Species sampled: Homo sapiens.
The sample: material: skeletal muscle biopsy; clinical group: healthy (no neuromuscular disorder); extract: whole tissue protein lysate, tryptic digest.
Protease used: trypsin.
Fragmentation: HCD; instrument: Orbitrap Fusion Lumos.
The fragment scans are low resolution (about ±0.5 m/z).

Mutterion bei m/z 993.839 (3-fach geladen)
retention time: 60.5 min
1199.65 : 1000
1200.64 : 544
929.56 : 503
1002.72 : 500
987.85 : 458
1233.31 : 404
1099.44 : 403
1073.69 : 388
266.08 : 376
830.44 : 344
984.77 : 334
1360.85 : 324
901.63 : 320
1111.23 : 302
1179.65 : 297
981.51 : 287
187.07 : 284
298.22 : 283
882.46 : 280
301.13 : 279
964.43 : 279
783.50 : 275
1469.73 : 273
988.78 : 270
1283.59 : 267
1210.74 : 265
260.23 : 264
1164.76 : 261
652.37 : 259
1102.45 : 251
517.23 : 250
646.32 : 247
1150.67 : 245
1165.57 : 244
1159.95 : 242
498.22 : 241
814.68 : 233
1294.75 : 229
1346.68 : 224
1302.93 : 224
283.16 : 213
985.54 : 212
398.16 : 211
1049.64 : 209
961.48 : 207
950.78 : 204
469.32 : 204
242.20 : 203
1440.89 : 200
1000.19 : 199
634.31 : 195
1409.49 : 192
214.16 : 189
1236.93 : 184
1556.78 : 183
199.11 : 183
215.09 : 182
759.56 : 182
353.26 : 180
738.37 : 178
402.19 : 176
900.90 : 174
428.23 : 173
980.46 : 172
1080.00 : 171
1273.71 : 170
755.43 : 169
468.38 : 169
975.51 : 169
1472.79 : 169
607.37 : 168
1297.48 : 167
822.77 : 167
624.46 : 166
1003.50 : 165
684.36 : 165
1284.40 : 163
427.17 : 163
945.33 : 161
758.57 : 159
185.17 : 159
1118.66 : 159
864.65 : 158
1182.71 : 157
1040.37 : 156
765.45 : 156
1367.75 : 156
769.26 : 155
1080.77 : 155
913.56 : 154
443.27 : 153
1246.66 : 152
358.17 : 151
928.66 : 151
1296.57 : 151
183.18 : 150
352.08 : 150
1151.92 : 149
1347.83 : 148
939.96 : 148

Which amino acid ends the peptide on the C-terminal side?
It is lysine (K).

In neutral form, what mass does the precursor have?
Neutral mass: 2978.495 Da; formula: (m/z − 1.00728) × 3.

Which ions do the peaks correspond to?
214.16 = b2; 242.20 = y2-H2O; 260.23 = y2; 283.16 = b3-H2O; 301.13 = b3; 498.22 = b5-NH3; 517.23 = y4; 634.31 = b6-H2O or y18(3+); 646.32 = y5; 652.37 = b6; 755.43 = a7; 759.56 = y6; 783.50 = b7; 830.44 = y7; 882.46 = b8; 900.90 = y17(2+); 901.63 = y8; 950.78 = y18(2+); 981.51 = b9; 987.85 = precursor-H2O(3+); 1000.19 = y19(2+); 1002.72 = y9; 1049.64 = y20(2+); 1073.69 = y10; 1099.44 = y21(2+); 1111.23 = b22(2+); 1164.76 = y22(2+); 1179.65 = b11; 1210.74 = y11; 1233.31 = y23(2+); 1283.59 = y24(2+); 1294.75 = b12; 1296.57 = b25(2+); 1360.85 = b26(2+); 1440.89 = y27(2+); 1469.73 = y14; 1556.78 = y15

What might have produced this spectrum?
1. VNSLTHMVVVVDESSGDHATAALEEQLK	high

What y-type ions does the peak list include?
y2, y4, y5, y6, y7, y8, y9, y10, y11, y14, y15, y17, y18, y19, y20, y21, y22, y23, y24 and y27.

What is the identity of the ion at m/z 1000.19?
m/z 1000.19 is due to y19(2+), that is, the last 19 residues (VVDESSGDHATAALEEQLK), charge 2+.

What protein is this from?
Dystrophin (DMD, P11532), residues 507 to 534.